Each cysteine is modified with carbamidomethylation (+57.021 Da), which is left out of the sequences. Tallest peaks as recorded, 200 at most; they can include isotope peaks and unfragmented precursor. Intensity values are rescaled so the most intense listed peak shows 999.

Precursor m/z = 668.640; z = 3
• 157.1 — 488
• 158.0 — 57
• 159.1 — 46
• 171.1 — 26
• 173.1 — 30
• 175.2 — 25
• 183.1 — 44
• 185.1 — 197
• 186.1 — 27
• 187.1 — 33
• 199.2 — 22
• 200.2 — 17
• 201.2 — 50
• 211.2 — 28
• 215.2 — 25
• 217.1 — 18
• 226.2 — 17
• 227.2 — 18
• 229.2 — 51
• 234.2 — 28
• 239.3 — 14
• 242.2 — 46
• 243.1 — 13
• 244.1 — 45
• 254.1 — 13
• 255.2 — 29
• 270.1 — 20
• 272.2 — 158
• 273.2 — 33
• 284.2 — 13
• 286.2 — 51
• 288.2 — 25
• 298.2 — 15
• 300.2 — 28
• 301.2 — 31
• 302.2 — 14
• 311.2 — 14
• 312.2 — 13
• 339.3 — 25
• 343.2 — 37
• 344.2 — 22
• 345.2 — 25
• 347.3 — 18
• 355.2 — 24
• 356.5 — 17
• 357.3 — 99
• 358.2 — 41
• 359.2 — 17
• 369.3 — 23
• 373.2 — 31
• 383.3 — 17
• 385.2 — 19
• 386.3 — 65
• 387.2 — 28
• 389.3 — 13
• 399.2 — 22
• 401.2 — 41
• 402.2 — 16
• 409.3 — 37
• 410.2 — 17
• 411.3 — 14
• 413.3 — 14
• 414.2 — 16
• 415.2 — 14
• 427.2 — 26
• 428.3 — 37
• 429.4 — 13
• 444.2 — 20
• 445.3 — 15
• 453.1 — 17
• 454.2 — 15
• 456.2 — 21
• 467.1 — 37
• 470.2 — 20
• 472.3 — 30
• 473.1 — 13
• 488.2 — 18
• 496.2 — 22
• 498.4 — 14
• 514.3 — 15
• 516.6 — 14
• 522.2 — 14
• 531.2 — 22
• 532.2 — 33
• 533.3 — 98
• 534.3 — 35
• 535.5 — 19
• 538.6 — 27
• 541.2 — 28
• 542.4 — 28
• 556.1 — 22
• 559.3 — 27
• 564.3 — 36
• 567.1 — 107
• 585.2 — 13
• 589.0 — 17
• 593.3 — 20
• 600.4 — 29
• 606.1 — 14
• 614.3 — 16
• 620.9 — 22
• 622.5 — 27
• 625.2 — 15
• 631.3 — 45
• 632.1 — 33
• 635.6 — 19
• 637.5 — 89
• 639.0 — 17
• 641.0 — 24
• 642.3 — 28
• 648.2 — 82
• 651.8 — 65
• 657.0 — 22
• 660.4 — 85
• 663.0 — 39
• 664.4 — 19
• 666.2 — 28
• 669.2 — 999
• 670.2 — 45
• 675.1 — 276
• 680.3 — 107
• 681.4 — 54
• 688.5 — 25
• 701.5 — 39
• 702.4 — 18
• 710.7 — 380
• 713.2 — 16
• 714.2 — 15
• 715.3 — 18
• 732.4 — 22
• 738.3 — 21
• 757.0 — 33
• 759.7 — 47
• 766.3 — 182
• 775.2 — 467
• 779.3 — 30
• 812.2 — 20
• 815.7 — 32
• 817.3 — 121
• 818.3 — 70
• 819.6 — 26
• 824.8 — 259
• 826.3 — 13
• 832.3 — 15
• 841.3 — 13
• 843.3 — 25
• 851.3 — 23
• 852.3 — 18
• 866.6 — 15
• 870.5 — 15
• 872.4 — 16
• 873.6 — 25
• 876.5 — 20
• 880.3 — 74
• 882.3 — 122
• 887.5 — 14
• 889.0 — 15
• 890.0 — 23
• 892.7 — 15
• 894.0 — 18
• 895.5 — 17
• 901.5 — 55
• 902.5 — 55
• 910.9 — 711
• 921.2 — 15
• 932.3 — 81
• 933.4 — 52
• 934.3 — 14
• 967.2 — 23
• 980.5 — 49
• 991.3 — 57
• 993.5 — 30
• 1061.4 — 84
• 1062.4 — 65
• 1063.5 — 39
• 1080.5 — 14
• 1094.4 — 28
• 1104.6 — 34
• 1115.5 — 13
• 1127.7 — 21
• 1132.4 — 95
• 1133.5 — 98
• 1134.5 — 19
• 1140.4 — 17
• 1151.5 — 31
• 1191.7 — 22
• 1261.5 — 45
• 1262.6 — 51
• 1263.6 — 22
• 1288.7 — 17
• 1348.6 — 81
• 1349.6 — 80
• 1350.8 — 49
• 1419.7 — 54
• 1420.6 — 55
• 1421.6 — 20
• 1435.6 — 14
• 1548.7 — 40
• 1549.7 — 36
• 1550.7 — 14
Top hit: ALGDVEASEAEDHFFNPR 0.99
Mods: none | Explained intensity: 46% | Backbone bonds with an ion: 16 of 17 | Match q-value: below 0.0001 | Source protein: WD repeat-containing protein 62 (WDR62, O43379) | Residues: 1074-1091 | Neutral mass: 2002.898 Da
Fragment ions: {"157.1": "a2+ or y1-H2O+", "175.2": "y1+", "185.1": "b2+", "242.2": "b3+", "272.2": "y2+", "357.3": "b4+", "386.3": "y3+", "456.2": "b5+", "533.3": "y4+", "534.3": "y4+ 13C", "567.1": "y9++ or b6-H2O+", "585.2": "b6+", "675.1": "y11++", "680.3": "y5+", "681.4": "y5+ 13C", "710.7": "y12++", "775.2": "y13++", "817.3": "y6+", "818.3": "y6+ 13C", "824.8": "y14++", "872.4": "b9+", "882.3": "y15++", "910.9": "y16++", "932.3": "y7+", "933.4": "y7+ 13C", "1061.4": "y8+", "1062.4": "y8+ 13C", "1132.4": "y9+", "1261.5": "y10+", "1348.6": "y11+", "1349.6": "y11+ 13C", "1419.7": "y12+", "1420.6": "y12+ 13C", "1548.7": "y13+", "1549.7": "y13+ 13C"}

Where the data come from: Species in the dataset: Homo sapiens and Human coronavirus OC43. The study maps the subcellular location of human proteins by immuno-capture of organelles and subcellular structures from HEK293 cells carrying CRISPR-introduced endogenous tags, followed by mass spectrometry. It also profiles how protein localization changes after infection with coronavirus OC43. A centrifugation-based nuclear/organelle/cytosol fractionation complements the immunoprecipitations. Sample conditions: strain: HEK293; material: cells. The protein sample was treated with trypsin for digestion. MS2 spectra: HCD, acquired on Orbitrap Fusion Lumos. Fragment tolerance: 0.5 m/z.